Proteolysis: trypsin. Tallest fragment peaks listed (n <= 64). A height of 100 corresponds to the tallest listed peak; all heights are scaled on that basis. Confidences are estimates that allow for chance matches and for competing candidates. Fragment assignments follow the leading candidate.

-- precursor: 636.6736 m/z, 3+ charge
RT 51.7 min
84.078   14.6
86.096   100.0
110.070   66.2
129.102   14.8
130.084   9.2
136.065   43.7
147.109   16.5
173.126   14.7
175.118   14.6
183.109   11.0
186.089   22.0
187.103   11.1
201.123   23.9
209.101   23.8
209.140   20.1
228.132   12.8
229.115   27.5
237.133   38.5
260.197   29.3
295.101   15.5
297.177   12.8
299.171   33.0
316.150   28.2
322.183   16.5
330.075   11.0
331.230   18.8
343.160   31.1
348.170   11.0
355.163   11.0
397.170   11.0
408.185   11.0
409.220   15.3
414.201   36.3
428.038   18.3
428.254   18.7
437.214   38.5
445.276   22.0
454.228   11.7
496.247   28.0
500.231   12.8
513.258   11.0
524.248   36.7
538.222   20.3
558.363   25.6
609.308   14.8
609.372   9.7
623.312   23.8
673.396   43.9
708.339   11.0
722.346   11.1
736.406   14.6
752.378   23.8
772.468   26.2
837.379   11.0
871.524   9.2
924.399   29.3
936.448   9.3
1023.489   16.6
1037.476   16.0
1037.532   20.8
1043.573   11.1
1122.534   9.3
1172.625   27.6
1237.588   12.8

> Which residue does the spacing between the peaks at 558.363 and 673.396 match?
Gap 115.033: aspartate (D), residue mass 115.027.

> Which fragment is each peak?
y1 147.109
y2 260.197
y3 331.230
y4 445.276
y5 558.363
y6 673.396
y7 772.468
y8 871.524
y10 1043.573
y11 1172.625
b2 201.123
b3 316.150
b7 736.406
b10 1037.476
y1-H2O 129.102
y1-NH3 130.084
y4-NH3 428.254
b2-H2O 183.109
b12-H2O 2+ 609.308
a2 173.126
internal LNA 299.171
internal LAH 322.183
internal DLN 343.160
internal DLNA 414.201
internal DLAH 437.214
immonium L/I 86.096
immonium H 110.070

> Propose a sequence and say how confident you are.
LSDLAHVEGDVVDLNALK (0.99)